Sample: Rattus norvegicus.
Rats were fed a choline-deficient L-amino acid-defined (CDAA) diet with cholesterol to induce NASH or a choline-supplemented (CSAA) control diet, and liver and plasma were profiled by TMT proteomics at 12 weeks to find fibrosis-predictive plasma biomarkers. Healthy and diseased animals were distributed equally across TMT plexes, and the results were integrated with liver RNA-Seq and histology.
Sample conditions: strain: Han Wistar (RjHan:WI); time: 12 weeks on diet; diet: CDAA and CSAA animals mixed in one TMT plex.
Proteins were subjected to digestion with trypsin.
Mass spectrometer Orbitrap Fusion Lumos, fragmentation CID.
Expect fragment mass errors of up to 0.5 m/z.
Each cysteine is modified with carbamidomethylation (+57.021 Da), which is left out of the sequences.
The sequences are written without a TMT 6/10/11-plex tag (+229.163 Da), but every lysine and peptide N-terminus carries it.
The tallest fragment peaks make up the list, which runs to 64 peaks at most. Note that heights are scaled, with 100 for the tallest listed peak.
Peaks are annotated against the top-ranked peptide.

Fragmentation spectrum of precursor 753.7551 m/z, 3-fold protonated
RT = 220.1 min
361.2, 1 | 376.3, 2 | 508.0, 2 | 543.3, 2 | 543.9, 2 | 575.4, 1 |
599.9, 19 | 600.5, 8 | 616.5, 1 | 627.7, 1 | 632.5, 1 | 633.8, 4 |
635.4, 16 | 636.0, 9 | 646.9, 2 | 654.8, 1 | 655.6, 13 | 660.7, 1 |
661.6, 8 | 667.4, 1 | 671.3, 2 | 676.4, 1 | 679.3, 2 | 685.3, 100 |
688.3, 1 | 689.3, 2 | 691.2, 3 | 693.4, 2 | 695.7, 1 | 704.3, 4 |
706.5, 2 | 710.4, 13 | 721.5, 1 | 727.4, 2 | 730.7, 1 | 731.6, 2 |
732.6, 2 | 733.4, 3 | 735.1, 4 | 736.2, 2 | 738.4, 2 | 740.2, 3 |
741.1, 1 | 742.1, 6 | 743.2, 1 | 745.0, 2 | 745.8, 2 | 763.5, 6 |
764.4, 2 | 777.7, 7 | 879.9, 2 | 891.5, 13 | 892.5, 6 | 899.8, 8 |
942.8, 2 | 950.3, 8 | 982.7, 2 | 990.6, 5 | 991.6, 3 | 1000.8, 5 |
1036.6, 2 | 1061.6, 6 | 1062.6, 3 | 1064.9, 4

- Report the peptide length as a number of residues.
  It contains 20 residues.

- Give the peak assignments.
  706.5 is y7 | 763.5 is y8 +G | 891.5 is y9 +Q | 990.6 is y10 +V | 1061.6 is y11 +A | 543.3 is b8++ | 599.9 is b9++ +I | 635.4 is b10++ +A | 685.3 is b11++ +V | 777.7 is b13++ +QG | 899.8 is b15++ +PF | 950.3 is b16++ +T | 1000.8 is b17++ +T | 1064.9 is b19++ +AG | 764.4 is y8 M+1 | 892.5 is y9 M+1 | 991.6 is y10 M+1 | 1062.6 is y11 M+1

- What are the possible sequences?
  GSRIEIEAIAVQGPFTTAGL [0.99]

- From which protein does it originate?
  2-iminobutanoate/2-iminopropanoate deaminase (Rida, P52759), residues 118 to 137.